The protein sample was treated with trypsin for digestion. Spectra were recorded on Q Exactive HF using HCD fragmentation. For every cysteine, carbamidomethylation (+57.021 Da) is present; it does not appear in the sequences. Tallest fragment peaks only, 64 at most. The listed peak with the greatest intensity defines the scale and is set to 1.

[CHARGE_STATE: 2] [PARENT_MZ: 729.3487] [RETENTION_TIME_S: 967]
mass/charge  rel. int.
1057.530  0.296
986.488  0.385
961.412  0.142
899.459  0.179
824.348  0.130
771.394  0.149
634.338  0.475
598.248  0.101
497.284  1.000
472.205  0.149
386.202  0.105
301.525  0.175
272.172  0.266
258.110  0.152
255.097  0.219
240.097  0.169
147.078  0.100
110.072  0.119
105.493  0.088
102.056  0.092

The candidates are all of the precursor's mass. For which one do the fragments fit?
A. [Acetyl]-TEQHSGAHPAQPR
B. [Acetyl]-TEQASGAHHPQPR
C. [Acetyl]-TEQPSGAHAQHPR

Answer: B
Matching the b and y ions to the spectrum gives 2 for A, 11 for B and 2 for C.

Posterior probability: 99%
What each peak is: 102.06 = imm. E, 110.07 = imm. H, 240.10 = int(EQ-H2O), 255.10 = b2-H2O, 258.11 = int(EQ), 272.17 = y2, 386.20 = y6 2+, 472.21 = b4, 497.28 = y4, 598.25 = b6-H2O, 634.34 = y5, 771.39 = y6, 824.35 = b8, 899.46 = y8, 961.41 = b9, 986.49 = y9, 1057.53 = y10